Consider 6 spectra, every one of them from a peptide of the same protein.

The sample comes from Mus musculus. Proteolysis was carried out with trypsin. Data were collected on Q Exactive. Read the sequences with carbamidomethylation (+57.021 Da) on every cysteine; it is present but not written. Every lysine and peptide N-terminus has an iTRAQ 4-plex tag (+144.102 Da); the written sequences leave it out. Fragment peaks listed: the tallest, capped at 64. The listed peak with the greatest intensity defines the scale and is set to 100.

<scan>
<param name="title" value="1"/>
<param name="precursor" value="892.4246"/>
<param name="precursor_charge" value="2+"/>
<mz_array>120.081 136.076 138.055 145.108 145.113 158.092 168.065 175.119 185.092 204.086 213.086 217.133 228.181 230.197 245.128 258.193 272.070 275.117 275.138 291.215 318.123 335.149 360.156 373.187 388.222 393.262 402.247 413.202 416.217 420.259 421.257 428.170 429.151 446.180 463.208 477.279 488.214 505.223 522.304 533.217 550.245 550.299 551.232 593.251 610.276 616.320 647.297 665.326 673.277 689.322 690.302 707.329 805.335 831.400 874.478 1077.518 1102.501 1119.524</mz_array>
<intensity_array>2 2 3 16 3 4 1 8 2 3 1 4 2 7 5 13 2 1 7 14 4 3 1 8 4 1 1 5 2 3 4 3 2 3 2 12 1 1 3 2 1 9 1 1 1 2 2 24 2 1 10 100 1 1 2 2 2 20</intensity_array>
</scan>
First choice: LYEDPSIDPFQCR
Chance of being right: 99%
Explained peaks: 120.08 imm(F) | 136.08 imm(Y) | 145.11 cleaved tag | 158.09 y(1)-NH3 | 175.12 y(1) | 185.09 int. PS | 213.09 int. DP | 217.13 int. PF-CO | 230.20 a(1) | 245.13 int. PF | 258.19 b(1) | 318.12 y(2)-NH3 | 335.15 y(2) | 360.16 int. DPF | 373.19 int. PFQ | 393.26 a(2) | 413.20 int. DPSI | 421.26 b(2) | 446.18 y(3)-NH3 | 463.21 y(3) | 488.21 int. DPFQ | 522.30 a(3) | 533.22 int. PFQC | 550.30 b(3) | 593.25 y(4)-NH3 | 610.28 y(4) | 665.33 b(4) | 690.30 y(5)-NH3 | 707.33 y(5) | 805.34 y(6)-NH3 | 831.40 b(6)-H2O | 1077.52 b(8) | 1102.50 y(9)-NH3 | 1119.52 y(9)

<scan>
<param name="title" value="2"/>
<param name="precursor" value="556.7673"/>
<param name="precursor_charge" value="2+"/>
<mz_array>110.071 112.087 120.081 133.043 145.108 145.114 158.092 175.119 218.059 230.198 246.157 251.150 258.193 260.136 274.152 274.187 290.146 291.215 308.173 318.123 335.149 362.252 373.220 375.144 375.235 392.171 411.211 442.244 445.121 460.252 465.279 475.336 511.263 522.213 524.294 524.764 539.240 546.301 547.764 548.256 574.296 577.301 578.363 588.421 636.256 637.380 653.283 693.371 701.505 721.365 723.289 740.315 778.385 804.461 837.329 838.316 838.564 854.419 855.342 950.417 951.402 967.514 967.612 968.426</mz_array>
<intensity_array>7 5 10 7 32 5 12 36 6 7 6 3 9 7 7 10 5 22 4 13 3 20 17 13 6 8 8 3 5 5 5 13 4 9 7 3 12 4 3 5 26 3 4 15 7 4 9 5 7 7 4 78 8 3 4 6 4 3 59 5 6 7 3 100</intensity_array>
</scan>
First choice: LDSNFGCR
Chance of being right: 99%
Explained peaks: 112.09 imm(R-NH3) | 120.08 imm(F) | 133.04 imm(C(cam)) | 145.11 cleaved tag | 158.09 y(1)-NH3 | 175.12 y(1) | 218.06 int. GC | 230.20 a(1) | 258.19 b(1) | 318.12 y(2)-NH3 | 335.15 y(2) | 373.22 b(2) | 375.14 y(3)-NH3 | 392.17 y(3) | 442.24 b(3)-H2O | 460.25 b(3) | 522.21 y(4)-NH3 | 539.24 y(4) | 546.30 a(4) | 547.76 prec-H2O 2+ | 548.26 prec-NH3 2+ | 574.30 b(4) | 636.26 y(5)-NH3 | 653.28 y(5) | 693.37 a(5) | 721.37 b(5) | 723.29 y(6)-NH3 | 740.32 y(6) | 778.39 b(6) | 837.33 y(7)-H2O | 838.32 y(7)-NH3 | 855.34 y(7)

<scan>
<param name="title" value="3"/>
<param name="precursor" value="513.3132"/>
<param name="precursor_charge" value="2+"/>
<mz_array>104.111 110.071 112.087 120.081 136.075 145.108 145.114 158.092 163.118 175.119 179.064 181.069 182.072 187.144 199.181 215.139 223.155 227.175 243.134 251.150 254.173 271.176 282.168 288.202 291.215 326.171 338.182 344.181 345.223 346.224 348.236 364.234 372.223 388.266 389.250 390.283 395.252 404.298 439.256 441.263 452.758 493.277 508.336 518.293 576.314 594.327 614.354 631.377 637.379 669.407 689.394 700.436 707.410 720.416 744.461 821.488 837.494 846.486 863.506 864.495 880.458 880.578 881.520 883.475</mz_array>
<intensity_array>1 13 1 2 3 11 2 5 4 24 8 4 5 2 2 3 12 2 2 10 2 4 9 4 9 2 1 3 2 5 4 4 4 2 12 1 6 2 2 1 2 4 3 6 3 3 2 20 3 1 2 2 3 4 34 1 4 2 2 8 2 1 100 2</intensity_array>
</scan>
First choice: HILETLR
Chance of being right: 99%
Explained peaks: 110.07 imm(H) | 112.09 imm(R-NH3) | 145.11 cleaved tag | 158.09 y(1)-NH3 | 175.12 y(1) | 254.17 a(1) | 271.18 y(2)-NH3 | 282.17 b(1) | 288.20 y(2) | 326.17 int. LET-H2O | 344.18 int. LET | 372.22 y(3)-NH3 | 389.25 y(3) | 395.25 b(2) | 508.34 b(3) | 518.29 y(4) | 614.35 y(5)-NH3 | 631.38 y(5) | 637.38 b(4) | 720.42 b(5)-H2O | 744.46 y(6)

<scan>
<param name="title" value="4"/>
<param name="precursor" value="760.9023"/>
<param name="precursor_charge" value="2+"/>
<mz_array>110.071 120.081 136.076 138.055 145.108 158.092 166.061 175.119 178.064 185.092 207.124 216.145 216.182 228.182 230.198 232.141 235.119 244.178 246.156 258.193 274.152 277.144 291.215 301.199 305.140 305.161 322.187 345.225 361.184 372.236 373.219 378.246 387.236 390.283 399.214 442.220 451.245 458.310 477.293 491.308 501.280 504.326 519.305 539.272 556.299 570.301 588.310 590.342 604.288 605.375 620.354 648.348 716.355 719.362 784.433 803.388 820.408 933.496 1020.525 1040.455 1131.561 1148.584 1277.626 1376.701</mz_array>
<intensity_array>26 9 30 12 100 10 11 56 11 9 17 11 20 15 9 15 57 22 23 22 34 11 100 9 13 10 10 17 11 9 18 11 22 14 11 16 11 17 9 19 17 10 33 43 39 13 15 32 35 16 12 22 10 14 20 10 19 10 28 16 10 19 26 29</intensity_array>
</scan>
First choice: VEQSLTYPHFR
Chance of being right: 99%
Explained peaks: 110.07 imm(H) | 120.08 imm(F) | 136.08 imm(Y) | 145.11 cleaved tag | 158.09 y(1)-NH3 | 175.12 y(1) | 216.18 a(1) | 244.18 b(1) | 305.16 y(2)-NH3 | 322.19 y(2) | 345.23 a(2) | 373.22 b(2) | 442.22 y(3)-NH3 | 501.28 b(3) | 539.27 y(4)-NH3 | 556.30 y(4) | 570.30 b(4)-H2O | 588.31 b(4) | 719.36 y(5) | 784.43 b(6)-H2O | 803.39 y(6)-NH3 | 820.41 y(6) | 933.50 y(7) | 1020.53 y(8) | 1131.56 y(9)-NH3 | 1148.58 y(9) | 1277.63 y(10)

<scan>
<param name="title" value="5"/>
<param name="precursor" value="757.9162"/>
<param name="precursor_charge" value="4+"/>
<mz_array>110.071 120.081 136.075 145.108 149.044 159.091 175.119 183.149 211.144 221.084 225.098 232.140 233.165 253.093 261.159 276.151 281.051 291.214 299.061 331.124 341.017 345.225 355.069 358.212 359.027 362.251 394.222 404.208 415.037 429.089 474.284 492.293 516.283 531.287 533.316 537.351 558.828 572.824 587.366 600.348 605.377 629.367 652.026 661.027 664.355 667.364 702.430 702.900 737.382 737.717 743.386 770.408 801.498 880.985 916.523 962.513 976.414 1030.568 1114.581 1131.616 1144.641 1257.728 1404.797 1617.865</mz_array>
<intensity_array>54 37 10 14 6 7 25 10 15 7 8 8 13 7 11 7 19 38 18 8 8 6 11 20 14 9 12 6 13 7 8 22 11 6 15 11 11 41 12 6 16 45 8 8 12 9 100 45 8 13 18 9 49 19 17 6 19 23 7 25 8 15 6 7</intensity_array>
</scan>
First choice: MQLNRPFLIFIQDHTNDVPLFLGR
Chance of being right: 99%
Explained peaks: 110.07 imm(H) | 120.08 imm(F) | 145.11 cleaved tag | 175.12 y(1) | 183.15 int. PL-CO | 211.14 int. PL | 225.10 int. DH-CO | 232.14 y(2) | 233.17 int. FL-CO | 253.09 int. DH | 261.16 int. FL | 276.15 b(1) | 331.12 int. TND | 345.23 y(3) | 358.21 int. PFL | 394.22 b(5) 2+ | 404.21 b(2) | 474.28 y(4)-H2O | 492.29 y(4) | 516.28 b(7) 2+ | 572.82 b(8) 2+ | 605.38 y(5) | 629.37 b(9) 2+ | 702.43 y(6) | 702.90 b(10) 2+ | 743.39 b(17) 3+ | 770.41 b(5)-NH3 | 801.50 y(7) | 880.99 b(13) 2+ | 916.52 y(8) | 1030.57 y(9) | 1114.58 b(17) 2+ | 1131.62 y(10) | 1144.64 b(8) | 1257.73 b(9) | 1404.80 b(10)

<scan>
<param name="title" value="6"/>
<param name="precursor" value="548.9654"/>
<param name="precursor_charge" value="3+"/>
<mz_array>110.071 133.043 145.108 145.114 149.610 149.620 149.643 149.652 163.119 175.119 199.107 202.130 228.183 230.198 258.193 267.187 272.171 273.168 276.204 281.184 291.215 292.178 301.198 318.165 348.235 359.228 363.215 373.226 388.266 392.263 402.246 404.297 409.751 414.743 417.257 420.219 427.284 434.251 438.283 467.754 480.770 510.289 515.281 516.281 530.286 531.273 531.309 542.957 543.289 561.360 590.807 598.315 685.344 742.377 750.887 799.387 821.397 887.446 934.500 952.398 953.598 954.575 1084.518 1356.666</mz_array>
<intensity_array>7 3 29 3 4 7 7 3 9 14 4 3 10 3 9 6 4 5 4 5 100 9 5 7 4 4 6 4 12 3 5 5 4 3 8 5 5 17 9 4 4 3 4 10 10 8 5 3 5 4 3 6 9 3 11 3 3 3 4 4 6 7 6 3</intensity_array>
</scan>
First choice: GSKPSTNSCFK
Chance of being right: 90%
Explained peaks: 133.04 imm(C(cam)) | 145.11 cleaved tag | 202.13 b(1) | 281.18 b(3) 2+ | 291.22 y(1) | 373.23 b(5) 2+ | 414.74 b(6)-H2O 2+ | 438.28 y(2) | 480.77 b(7) 2+ | 515.28 b(8)-H2O 2+ | 542.96 prec-H2O 3+ | 543.29 prec-NH3 3+ | 561.36 b(3) | 598.32 y(3) | 685.34 y(4) | 799.39 y(5) | 1084.52 y(8)

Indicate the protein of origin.
Alpha-1-antitrypsin 1-6 (Serpina1f, Q9DCQ7).

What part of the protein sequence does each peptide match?
LYEDPSIDPFQCR (30-42), HILETLR (93-99), LDSNFGCR (212-219), VEQSLTYPHFR (282-292), GSKPSTNSCFK (362-372), MQLNRPFLIFIQDHTNDVPLFLGR (382-405).

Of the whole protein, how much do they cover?
The sequence coverage is 74 of 411 residues, equal to 18%.